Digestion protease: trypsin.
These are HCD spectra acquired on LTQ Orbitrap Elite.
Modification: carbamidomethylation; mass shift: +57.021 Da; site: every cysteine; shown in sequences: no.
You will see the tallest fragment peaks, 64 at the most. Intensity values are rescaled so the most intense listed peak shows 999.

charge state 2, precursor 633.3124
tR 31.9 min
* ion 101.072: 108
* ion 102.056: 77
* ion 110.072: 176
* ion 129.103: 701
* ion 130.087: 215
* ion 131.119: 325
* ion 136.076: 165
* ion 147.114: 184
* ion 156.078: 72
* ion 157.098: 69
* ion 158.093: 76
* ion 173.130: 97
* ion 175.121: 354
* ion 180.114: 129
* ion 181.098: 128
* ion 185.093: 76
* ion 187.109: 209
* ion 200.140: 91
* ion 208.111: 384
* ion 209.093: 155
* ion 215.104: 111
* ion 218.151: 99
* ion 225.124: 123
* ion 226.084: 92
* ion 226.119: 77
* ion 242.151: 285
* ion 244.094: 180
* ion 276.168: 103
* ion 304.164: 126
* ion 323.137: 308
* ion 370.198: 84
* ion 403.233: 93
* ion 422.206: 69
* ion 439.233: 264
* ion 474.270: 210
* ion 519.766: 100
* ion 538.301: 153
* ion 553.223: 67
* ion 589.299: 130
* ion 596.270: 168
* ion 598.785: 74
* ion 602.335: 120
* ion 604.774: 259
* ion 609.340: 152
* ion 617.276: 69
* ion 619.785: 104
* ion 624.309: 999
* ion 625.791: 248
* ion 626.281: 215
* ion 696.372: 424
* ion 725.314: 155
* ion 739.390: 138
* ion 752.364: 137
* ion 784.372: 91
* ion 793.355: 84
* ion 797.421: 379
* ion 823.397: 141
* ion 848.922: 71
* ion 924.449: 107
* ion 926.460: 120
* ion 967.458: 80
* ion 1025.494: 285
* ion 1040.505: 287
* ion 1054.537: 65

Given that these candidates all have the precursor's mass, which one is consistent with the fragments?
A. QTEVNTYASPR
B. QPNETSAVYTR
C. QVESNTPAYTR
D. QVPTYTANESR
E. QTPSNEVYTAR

Choice B, QPNETSAVYTR. Matched ions (b and y): 1 for A, 10 for B, 4 for C, 2 for D and 2 for E.

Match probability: 99%
Explained peaks: a1 101.072, imm(E) 102.056, imm(Y) 136.076, y1-NH3 158.093, y1 175.121, b2-H2O 208.111, b2-NH3 209.093, internal-NE-H2O 226.084, b2 226.119, internal-NE 244.094, y2 276.168, b3-NH3 323.137, y3-NH3 422.206, y3 439.233, y4 538.301, b5-NH3 553.223, y5 609.340, p-H2O++ 624.309, y6 696.372, y7 797.421, y8 926.460, y9 1040.505
Probably mixed in: LQTTAYDAGQAK [z=2] - y1 147.114, y2 218.151, b2 242.151, y4 403.233, y5 474.270, y6 589.299, y7 752.364, y8 823.397, y9 924.449, y10 1025.494